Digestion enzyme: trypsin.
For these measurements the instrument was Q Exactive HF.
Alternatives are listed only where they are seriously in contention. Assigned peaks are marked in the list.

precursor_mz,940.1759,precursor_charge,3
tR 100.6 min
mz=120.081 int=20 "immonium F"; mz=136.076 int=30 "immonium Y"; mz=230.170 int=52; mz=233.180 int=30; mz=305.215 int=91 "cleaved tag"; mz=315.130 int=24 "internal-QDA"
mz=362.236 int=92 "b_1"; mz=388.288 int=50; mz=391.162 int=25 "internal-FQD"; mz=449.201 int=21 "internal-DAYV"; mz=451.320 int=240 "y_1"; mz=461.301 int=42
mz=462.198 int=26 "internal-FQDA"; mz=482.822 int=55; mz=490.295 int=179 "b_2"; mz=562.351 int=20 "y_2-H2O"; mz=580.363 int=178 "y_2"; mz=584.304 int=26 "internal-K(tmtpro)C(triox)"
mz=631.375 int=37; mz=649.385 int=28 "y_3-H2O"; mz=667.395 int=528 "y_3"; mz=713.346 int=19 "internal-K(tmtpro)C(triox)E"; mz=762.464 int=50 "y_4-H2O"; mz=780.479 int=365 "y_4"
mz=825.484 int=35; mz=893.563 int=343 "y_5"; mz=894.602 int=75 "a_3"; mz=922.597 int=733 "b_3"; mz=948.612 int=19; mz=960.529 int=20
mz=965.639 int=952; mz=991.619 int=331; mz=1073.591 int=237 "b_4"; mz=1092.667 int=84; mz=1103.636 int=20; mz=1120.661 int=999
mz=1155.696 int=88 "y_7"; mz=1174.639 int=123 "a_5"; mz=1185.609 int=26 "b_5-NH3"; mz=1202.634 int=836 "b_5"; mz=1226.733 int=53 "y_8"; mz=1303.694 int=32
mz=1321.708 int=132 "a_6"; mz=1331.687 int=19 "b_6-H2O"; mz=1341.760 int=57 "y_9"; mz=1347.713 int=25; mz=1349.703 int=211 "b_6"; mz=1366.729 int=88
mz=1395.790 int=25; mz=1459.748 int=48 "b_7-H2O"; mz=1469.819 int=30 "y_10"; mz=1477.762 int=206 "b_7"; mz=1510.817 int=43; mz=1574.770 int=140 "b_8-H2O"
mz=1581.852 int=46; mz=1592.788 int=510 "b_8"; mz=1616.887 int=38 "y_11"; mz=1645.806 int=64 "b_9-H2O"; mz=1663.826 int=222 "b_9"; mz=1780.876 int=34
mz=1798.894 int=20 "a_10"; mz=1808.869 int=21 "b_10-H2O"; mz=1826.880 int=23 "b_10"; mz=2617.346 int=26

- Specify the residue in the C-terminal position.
  Residue: lysine (K).

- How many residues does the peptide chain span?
  16 residues long.

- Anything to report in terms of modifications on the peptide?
  Yes. To be listed: a TMTpro tag on the N-terminus, a TMTpro tag on K3, trioxidation on C4 and a TMTpro tag on K16.

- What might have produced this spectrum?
  #1 (tmtpro)-GQK(tmtpro)C(triox)EFQDAYVLLSEK(tmtpro) | good, 90%

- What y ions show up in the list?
  y1, y2, y3, y4, y5, y7, y8, y9, y10 and y11.

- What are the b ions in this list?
  b1, b2, b3, b4, b5, b6, b7, b8, b9 and b10.